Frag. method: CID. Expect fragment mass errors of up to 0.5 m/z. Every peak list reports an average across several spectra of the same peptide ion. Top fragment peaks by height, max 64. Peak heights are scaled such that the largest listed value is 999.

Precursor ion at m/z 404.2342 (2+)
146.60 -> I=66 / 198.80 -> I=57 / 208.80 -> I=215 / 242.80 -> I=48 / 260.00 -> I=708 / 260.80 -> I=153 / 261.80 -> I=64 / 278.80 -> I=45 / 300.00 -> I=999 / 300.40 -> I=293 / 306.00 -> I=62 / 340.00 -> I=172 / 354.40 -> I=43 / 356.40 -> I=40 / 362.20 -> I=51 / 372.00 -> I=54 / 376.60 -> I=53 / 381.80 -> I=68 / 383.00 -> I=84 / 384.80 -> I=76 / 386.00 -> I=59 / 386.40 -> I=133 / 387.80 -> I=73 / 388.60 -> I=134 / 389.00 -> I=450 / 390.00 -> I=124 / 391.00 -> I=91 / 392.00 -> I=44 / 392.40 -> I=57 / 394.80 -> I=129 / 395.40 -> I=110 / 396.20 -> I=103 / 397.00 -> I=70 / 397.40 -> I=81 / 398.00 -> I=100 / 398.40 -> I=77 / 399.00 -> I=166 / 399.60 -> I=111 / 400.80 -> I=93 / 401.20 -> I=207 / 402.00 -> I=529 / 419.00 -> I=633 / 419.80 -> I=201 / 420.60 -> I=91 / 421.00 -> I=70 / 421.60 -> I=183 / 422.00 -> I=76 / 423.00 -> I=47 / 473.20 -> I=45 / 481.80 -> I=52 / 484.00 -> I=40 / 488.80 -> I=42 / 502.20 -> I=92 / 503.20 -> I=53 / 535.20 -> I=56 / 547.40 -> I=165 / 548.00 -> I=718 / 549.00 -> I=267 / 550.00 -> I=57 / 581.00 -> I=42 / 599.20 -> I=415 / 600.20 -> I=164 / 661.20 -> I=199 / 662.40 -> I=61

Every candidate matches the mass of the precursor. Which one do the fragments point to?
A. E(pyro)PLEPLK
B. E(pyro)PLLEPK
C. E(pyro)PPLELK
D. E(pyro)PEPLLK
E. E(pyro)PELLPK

C, that is, E(pyro)PPLELK.

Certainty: high, 90%
Assignments: y(5)++ 300.00, b(5)+ 548.00, y(2)+ 260.00, b(4)+ 419.00, y(3)+ 389.00, y(5)+ 599.20, b(5)+ 13C 549.00, b(2)+ 208.80, b(6)+ 661.20, y(5)+ 13C 600.20, y(3)+ 13C 390.00, y(4)+ 502.20, b(3)+ 306.00, y(3)-NH3+ 372.00